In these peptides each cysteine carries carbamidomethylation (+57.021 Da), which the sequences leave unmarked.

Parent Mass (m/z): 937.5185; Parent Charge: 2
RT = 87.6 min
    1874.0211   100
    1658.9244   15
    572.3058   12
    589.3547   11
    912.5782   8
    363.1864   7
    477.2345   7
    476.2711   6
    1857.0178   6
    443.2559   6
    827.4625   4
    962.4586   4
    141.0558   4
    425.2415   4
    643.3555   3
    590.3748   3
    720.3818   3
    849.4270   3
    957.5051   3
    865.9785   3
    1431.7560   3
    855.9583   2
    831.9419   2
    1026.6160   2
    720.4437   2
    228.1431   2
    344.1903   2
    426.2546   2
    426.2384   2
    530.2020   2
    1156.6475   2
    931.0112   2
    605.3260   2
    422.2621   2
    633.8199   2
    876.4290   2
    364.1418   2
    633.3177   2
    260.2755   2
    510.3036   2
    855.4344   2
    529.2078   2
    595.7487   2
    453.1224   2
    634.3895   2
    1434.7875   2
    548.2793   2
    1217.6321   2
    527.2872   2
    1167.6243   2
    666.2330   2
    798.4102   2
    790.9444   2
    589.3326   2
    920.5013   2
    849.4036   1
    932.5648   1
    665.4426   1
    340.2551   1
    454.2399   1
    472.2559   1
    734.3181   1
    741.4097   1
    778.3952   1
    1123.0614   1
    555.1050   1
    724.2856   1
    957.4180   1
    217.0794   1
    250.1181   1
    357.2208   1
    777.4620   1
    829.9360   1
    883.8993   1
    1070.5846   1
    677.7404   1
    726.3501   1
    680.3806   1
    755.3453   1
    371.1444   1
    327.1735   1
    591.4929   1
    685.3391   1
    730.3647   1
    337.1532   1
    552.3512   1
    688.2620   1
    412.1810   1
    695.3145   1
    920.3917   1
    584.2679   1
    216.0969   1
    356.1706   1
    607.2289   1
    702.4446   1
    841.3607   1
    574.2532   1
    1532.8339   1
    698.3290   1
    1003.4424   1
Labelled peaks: prec 1874.02, y14 1658.92, b5 572.31, y5 589.35, y8 912.58, y3 363.19, y4 476.27, b4 443.26, b8 962.46, b11++ 643.36, y12 1431.76, b15-NH3++ 855.96, y9 1026.62, b3 344.19, b4-NH3 426.24, b14-H2O++ 790.94, b2 216.10, y6 702.44
Top hit: SQKVEFENPLILLSEK
Probability: 99%
Formula: C85H140N20O27
Explained intensity: 56%
Protein: Heat shock protein 60, mitochondrial (hsp60, Q09864)
Measured neutral mass: 1873.022 Da
Residues the ladder does not order: S1-Q2, F6-E7, P9-L10, S14-K16

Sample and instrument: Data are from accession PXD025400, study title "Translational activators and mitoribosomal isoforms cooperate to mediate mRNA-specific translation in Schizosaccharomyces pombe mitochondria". Source organism: Schizosaccharomyces pombe 927. Sample details: material: mitochondria; extract: anti-cMyc immunoprecipitate. Protein cleavage by trypsin. Data were collected on timsTOF Pro.